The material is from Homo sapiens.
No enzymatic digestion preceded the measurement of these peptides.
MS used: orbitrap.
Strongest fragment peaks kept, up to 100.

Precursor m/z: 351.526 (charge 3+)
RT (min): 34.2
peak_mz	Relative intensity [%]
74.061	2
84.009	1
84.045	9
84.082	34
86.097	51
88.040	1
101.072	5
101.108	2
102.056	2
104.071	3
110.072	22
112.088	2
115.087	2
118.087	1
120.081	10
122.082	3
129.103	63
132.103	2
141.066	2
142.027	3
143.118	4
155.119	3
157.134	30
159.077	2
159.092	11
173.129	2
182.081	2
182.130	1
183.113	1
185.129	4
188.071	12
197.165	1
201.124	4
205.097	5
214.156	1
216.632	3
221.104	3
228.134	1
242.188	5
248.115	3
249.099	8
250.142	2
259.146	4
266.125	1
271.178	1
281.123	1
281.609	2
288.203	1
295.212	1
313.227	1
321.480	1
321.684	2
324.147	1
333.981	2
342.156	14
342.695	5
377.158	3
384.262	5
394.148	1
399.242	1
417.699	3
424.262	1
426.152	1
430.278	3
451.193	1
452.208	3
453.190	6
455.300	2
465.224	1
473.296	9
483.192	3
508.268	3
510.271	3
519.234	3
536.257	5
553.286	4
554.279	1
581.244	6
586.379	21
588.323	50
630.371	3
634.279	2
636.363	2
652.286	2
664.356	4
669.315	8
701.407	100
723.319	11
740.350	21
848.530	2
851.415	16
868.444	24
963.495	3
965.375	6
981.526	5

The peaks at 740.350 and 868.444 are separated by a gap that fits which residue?
Gap: 128.094 | Match: lysine (K) | Residue mass: 128.095

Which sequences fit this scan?
1. ALKAAQQHW: 99%

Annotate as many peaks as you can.
y(1): 205.097
y(2): 342.156
y(5): 669.315
y(6): 740.350
y(7): 868.444
y(8): 981.526
b(2): 185.129
b(3): 313.227
b(4): 384.262
b(5): 455.300
y(2)-18: 324.147
y(3)-18: 452.208
y(3)-17: 453.190
y(4)-17: 581.244
y(5)-17: 652.286
y(6)-17: 723.319
y(7)-17: 851.415
b(3)-18: 295.212
a(2): 157.134
int. KAA: 271.178
int. AQQH: 465.224
imm. Q-17: 84.045
imm. K-17: 84.082
imm. L/I: 86.097
imm. Q: 101.072
imm. K: 101.108
imm. H: 110.072
imm. W: 159.092

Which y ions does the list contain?
y1, y2, y5, y6, y7 and y8.

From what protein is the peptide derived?
Centrosomal protein of 164 kDa (CEP164, Q9UPV0), residues 1130 to 1138.